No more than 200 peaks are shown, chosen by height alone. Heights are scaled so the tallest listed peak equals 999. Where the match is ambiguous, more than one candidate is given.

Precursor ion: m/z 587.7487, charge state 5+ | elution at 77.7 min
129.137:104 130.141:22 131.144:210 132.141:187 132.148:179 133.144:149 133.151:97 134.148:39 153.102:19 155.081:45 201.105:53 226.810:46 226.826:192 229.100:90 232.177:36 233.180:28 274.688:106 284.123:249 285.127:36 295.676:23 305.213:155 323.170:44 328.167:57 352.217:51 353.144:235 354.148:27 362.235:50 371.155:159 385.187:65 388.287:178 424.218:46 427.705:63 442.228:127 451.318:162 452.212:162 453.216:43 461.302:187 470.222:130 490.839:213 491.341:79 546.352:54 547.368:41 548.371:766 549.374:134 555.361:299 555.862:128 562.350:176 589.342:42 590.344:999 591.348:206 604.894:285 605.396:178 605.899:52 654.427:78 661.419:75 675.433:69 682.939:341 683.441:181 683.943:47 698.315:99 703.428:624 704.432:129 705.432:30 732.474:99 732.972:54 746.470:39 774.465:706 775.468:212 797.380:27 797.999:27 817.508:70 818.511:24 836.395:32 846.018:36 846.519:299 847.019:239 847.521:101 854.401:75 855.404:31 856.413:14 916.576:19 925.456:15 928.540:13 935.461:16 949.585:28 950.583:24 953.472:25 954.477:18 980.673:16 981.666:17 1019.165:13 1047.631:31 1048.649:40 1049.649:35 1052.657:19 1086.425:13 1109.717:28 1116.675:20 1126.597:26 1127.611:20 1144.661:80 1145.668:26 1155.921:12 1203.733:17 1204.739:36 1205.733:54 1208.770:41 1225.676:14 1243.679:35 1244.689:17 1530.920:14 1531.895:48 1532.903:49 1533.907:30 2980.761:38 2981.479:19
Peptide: (tmtpro)-GVELAPGESVPMVGVVEK(tmtpro)PK(tmtpro) (99%)
Modified residues: a TMTpro tag on the N-terminus, a TMTpro tag on K18 and a TMTpro tag on K20; Molecular formula: C114[13C]21H227N25[15N]6O37S; Calculated mass: 2933.7082 Da; Mass error: -0.4 ppm; Explained intensity: 79%; Cleavages seen: 16 of 19; Observed mass: 2933.707 Da; Residues whose order the peaks leave open: P6-G7, E8-V10
Labelled peaks:
| m/z | ion |
|---|---|
| 129.137 | reporter |
| 130.141 | reporter |
| 131.144 | reporter |
| 132.141 | reporter |
| 132.148 | reporter |
| 133.144 | reporter |
| 133.151 | reporter |
| 134.148 | reporter |
| 155.081 | int(PG) |
| 201.105 | int(PM-CO) |
| 229.100 | int(PM) |
| 274.688 | y2(2+) |
| 284.123 | int(PGE) |
| 285.127 | int(PGE) M+1 |
| 305.213 | tag ion |
| 328.167 | int(VPM) |
| 362.235 | b1 |
| 371.155 | int(PGES) |
| 385.187 | int(PMVG) |
| 451.318 | y1 |
| 461.302 | b2 |
| 470.222 | int(PGESV) |
| 490.839 | y3(2+) |
| 491.341 | y3(2+) M+1 |
| 546.352 | y4-H2O(2+) |
| 548.371 | y2 |
| 549.374 | y2 M+1 |
| 555.361 | y4(2+) |
| 555.862 | y4(2+) M+1 |
| 562.350 | a3 |
| 590.344 | b3 |
| 591.348 | b3 M+1 |
| 604.894 | y5(2+) |
| 605.396 | y5(2+) M+1 |
| 605.899 | y5(2+) M+2 |
| 654.427 | y6(2+) |
| 661.419 | int(VEK(tmtpro)) |
| 675.433 | a4 |
| 682.939 | y7(2+) |
| 683.441 | y7(2+) M+1 |
| 683.943 | y7(2+) M+2 |
| 703.428 | b4 |
| 704.432 | b4 M+1 |
| 705.432 | b4 M+2 |
| 732.474 | y8(2+) |
| 732.972 | y8(2+) M+1 |
| 746.470 | a5 |
| 774.465 | b5 |
| 775.468 | b5 M+1 |
| 797.999 | y9(2+) |
| 846.519 | y10(2+) |
| 847.019 | y10(2+) M+1 |
| 847.521 | y10(2+) M+2 |
| 928.540 | b7 |
| 980.673 | y3 |
| 1109.717 | y4 |
| 1126.597 | b9-H2O |
| 1225.676 | b10-H2O |
| 1243.679 | b10 |
| 1244.689 | b10 M+1 |

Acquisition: Digestion was done with trypsin. The instrument in this experiment was Orbitrap Fusion Lumos.